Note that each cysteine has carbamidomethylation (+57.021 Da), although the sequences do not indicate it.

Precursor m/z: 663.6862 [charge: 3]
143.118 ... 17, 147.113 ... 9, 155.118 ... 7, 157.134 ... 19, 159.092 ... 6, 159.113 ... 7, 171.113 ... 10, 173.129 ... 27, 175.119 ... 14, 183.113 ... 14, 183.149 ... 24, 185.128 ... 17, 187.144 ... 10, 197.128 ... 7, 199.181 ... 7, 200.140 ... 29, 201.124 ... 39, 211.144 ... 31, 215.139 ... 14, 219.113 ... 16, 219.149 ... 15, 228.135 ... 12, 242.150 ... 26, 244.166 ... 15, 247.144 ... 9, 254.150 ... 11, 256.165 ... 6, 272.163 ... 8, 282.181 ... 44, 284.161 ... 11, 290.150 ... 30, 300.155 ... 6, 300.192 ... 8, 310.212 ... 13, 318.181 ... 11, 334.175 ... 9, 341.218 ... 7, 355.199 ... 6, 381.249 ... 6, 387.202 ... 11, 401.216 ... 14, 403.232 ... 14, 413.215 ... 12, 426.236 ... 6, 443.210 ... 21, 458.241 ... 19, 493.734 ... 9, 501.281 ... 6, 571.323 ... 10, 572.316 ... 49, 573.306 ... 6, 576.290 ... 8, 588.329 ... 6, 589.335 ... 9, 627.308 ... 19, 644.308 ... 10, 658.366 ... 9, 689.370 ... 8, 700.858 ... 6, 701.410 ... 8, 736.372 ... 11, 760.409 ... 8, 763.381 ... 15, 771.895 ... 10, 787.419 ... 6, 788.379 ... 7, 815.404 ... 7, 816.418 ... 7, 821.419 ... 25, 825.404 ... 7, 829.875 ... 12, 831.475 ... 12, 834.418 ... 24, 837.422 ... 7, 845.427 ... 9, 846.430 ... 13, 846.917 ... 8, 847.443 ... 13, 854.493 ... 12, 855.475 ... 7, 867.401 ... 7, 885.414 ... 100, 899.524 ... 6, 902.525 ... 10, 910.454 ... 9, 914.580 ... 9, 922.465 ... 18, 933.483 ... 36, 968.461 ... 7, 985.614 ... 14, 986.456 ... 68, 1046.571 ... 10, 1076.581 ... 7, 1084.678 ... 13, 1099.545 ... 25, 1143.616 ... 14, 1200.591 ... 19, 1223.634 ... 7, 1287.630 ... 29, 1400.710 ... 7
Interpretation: LSVFAALSTITPLM[Oxidation]DHEK
How sure: very high, 99%
Theoretical neutral mass: 1988.0289 Da | Explained intensity: 44% | Bond coverage: 12 of 17
Fragment annotation: y1 at 147.11, a2 at 173.13, b2-H2O at 183.11, b2 at 201.12, internal-ALS-H2O at 254.15, internal-AAL at 256.17, internal-ALS at 272.16, b3-H2O at 282.18, internal-FAA at 290.15, b3 at 300.19, internal-VFA at 318.18, internal-SVF at 334.18, internal-FAAL at 403.23, y3 at 413.22, y7++ at 443.21, y8++ at 493.73, b6-H2O at 571.32, b6 at 589.34, y12++ at 700.86, y13++ at 736.37, y14-NH3++ at 763.38, y14++ at 771.90, y7-CH4SO at 821.42, y15++ at 845.43, y7-H2O at 867.40, y7 at 885.41, y8-CH4SO at 922.47, y8 at 986.46, y9 at 1099.55, y10 at 1200.59, y11-CH4SO at 1223.63, y11 at 1287.63, y12 at 1400.71

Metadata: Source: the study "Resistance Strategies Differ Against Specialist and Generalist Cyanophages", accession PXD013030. Sample conditions: organism: Synechococcus; treatment: cyanophage infection. The enzyme used for digestion was trypsin. The spectra come from Q Exactive, and fragmentation was by HCD.